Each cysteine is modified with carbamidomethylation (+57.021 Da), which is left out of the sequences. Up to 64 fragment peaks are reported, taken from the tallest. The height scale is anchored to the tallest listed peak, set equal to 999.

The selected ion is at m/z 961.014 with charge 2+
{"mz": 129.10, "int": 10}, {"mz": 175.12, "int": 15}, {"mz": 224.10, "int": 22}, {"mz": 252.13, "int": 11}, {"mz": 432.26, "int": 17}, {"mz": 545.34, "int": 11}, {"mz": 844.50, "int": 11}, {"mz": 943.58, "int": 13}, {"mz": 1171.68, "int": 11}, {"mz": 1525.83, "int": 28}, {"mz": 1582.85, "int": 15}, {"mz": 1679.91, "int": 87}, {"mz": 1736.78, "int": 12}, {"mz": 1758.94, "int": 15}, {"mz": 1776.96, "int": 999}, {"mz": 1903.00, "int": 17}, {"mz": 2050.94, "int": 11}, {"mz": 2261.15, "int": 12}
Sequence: GSPPGPQELDVWLLGTVR (confidence 99%)
PTMs: none | Chemical formula: C87H137N23O26 | Monoisotopic mass: 1920.0105 Da | Share of listed intensity explained: 95% | Cleavages seen: 10 of 17 | Observed mass: 1920.013 Da | Stretches of unproven order: G1-S2, P6-E8, L9-D10, W12-L13, G15-V17
Marked peaks:
y16 1776.96
y15 1679.91
y13 1525.83
b3-H2O 224.10
y4 432.26
y16-H2O 1758.94
y1 175.12
y14 1582.85
y8 943.58
int(PPG) 252.13
y10 1171.68
y7 844.50
y5 545.34

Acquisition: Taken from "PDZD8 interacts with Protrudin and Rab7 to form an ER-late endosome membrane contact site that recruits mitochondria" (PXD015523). Organism: Homo sapiens. Sample details: strain: HCT116; material: cells; treatment: DSP crosslinking; extract: immunoprecipitation, on-bead tryptic digest. The proteins had been digested by trypsin. Acquired on Q Exactive Plus. Fragment peaks have been charge-reduced to 1+ wherever their charge could be determined.